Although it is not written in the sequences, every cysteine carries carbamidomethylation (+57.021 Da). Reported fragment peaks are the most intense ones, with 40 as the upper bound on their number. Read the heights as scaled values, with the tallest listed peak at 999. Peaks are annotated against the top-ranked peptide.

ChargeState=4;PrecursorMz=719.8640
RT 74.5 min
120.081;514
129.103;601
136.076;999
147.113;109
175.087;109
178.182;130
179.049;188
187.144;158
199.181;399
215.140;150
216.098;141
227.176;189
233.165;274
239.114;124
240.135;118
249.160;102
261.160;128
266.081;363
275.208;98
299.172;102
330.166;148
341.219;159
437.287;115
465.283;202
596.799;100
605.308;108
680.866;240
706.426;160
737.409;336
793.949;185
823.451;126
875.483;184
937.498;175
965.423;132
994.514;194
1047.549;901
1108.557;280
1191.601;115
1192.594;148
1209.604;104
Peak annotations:
147.113 y1 +K
275.208 y2 +K
706.426 y7
1047.549 y10 +PED
680.866 y13^2+ +GQK
737.409 y14^2+ +L
793.949 y15^2+ +I
875.483 y16^2+ +Y
261.160 b2 +FL
129.103 y1-H2O
1192.594 y21-NH3^2+
233.165 a2
199.181 internal IL-CO
216.098 internal NT
227.176 internal IL
299.172 internal LGQ
120.081 F immonium
136.076 Y immonium
Putative IDs:
#1 FLNTNGDW[Oxidation]YYILGQKPEDGGGFLKK (speculative, 35%)

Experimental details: The digesting enzyme was trypsin. Fragmentation was carried out by HCD, with Orbitrap Fusion Lumos as the instrument.